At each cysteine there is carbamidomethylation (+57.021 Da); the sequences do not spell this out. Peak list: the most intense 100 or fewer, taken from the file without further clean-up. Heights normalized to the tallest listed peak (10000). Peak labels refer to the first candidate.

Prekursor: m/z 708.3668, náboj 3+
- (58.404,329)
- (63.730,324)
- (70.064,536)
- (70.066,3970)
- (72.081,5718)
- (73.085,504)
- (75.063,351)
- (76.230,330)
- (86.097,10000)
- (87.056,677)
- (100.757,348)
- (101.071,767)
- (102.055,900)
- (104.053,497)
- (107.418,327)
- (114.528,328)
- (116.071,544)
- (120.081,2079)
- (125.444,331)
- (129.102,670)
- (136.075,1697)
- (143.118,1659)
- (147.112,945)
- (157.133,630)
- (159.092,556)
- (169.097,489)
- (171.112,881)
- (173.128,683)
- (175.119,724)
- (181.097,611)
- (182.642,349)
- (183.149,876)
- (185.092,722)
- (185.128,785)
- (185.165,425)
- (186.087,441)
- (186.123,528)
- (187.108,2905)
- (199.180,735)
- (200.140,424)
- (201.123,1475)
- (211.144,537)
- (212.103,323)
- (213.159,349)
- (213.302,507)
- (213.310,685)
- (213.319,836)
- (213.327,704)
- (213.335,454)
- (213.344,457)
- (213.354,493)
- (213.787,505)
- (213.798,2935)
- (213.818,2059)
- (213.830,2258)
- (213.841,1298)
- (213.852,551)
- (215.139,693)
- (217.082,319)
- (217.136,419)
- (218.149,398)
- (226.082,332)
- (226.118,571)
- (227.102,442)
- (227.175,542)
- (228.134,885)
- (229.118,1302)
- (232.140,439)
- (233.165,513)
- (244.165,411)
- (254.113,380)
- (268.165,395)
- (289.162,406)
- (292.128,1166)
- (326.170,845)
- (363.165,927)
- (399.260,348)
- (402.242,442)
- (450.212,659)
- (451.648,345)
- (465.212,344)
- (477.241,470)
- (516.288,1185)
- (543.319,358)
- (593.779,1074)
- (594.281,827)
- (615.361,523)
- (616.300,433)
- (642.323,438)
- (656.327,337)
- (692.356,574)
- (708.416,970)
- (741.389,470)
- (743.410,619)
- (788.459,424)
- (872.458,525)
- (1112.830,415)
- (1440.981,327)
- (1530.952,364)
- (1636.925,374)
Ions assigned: immonium P (70.066), immonium V (72.081), immonium V isotope (73.085), immonium L/I (86.097), immonium N (87.056), immonium E (102.055), a2 (143.118), immonium W (159.092), b2 (171.112), y1 (175.119), b3 (268.165), y2 (289.162), y3 (402.242), y4 (516.288), internal PSSLWA (642.323), y11^2+ (656.327), b7 (741.389), y6 (743.410), y7 (872.458)
Best candidate: GLPSSLWAPENVENLNLNR - near certain
Elemental formula: C93H147N27O30
Calculated monoisotopic mass: 2122.0807 Da
Intensity explained: 35%
Cleavages seen: 10 of 18
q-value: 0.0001
Protein: Multisite-specific tRNA:(Cytosine-C5)-methyltransferase (CNAG_00874, J9VU45)
Position in protein: 390-408
Protein's organism: Cryptococcus neoformans
Precursor neutral mass: 2122.079 Da

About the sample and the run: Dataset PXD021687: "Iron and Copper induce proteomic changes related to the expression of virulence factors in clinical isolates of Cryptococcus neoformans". Sample organism: Cryptococcus neoformans VNI. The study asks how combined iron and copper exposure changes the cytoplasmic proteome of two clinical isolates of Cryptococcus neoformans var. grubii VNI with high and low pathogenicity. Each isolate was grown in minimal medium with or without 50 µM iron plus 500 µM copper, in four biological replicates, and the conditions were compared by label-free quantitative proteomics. Sample conditions: strain: clinical isolate 2807 (VNI); material: cytoplasmic protein extract of yeast cells; medium: minimal medium. Digested with trypsin. The mass spectrometer used for acquisition was Q Exactive HF.